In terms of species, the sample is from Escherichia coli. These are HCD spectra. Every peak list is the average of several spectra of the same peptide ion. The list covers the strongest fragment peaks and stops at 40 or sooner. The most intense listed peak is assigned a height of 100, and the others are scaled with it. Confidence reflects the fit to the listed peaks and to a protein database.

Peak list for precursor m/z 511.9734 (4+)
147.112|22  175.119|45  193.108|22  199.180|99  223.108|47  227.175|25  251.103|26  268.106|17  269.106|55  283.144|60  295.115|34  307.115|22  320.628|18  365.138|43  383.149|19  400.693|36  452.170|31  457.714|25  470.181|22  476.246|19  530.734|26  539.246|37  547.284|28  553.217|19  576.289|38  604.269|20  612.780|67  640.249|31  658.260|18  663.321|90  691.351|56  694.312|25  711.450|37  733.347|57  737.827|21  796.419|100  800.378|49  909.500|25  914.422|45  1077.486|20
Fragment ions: y1 +R = 175.119, y4 +SQW = 576.289, y5 +S = 663.321, y6 +H = 800.378, y6^2 = 400.693, y7 +N = 914.422, y7^2 = 457.714, y8 +Y = 1077.486, y8^2 = 539.246, y9^2 +F = 612.780, y10^2 +Y = 694.312, y11^2 +S = 737.827, b2 +HM = 269.106, b3 +N = 383.149, b4 +S = 470.181, b6 +TS = 658.260, y8-NH3^2 = 530.734, y9-NH3^2 = 604.269, b3-H2O = 365.138, b4-H2O = 452.170, b5-H2O = 553.217, b6-H2O = 640.249, b6-H2O^2 = 320.628, SY-CO internal = 223.108, SY internal = 251.103
Call: HMNSTSYFYNHSSQWR - high
Mods: none | Elemental formula: C90H121N27O27S | Intensity explained: 58% | Protein match: Respiratory nitrate reductase 1 alpha chain (narG, P09152) | Location: 605-620 | Organism: Escherichia coli | Order not shown by the fragments: H1-M2, S13-W15